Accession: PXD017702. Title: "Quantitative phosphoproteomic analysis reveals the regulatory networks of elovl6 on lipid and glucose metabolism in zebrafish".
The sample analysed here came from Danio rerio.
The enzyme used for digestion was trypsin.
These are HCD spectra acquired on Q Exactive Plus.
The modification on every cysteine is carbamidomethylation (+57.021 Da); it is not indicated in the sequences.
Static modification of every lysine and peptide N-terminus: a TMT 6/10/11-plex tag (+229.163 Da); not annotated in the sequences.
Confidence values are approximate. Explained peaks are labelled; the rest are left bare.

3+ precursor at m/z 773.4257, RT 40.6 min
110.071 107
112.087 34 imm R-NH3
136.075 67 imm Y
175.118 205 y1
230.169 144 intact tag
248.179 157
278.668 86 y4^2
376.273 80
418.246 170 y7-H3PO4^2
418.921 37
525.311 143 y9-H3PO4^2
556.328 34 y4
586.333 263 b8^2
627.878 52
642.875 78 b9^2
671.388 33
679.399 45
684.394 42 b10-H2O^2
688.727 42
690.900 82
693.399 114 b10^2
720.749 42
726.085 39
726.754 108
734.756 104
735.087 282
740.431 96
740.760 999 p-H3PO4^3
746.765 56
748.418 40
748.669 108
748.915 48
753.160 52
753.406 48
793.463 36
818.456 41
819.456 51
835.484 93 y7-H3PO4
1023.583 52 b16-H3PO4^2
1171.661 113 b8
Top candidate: YRPLPSIDLTPLS[+79.9663]PQRR, 80%
Neutral mass: 2317.255 Da